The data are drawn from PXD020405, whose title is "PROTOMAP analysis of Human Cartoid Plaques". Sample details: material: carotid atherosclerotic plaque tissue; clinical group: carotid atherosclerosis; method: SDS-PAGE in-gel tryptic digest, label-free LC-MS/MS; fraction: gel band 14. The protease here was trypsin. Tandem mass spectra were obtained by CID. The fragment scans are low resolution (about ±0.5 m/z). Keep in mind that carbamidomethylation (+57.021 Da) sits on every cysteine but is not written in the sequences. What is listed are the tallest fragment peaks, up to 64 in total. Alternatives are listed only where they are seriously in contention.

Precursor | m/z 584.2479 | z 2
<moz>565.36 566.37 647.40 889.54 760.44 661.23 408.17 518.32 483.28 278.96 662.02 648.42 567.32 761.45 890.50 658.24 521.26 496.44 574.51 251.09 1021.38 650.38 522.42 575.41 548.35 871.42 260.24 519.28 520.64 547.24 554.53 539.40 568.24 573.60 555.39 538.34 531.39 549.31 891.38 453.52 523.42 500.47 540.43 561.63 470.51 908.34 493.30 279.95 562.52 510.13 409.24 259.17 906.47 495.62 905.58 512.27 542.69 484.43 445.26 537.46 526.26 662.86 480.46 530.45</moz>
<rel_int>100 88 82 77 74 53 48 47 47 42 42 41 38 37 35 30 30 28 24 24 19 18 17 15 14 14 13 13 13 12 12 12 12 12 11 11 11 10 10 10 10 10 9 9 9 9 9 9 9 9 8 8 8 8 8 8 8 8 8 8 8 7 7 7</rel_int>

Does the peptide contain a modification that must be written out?
No, nothing to report.

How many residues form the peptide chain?
The peptide is 9 residues long.

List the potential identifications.
MEEMEEELK - 0.95

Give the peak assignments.
y2 260.24, y7-H2O 2+ 445.26, y4 518.32, y4 M+1 519.28, b4 521.26, y5 647.40, y5 M+1 648.42, b5 650.38, b7 908.34, b8 1021.38

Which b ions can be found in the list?
b4, b5, b7 and b8.

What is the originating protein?
E3 ubiquitin-protein ligase TRIM9 (TRIM9, Q9C026), residues 1 to 9.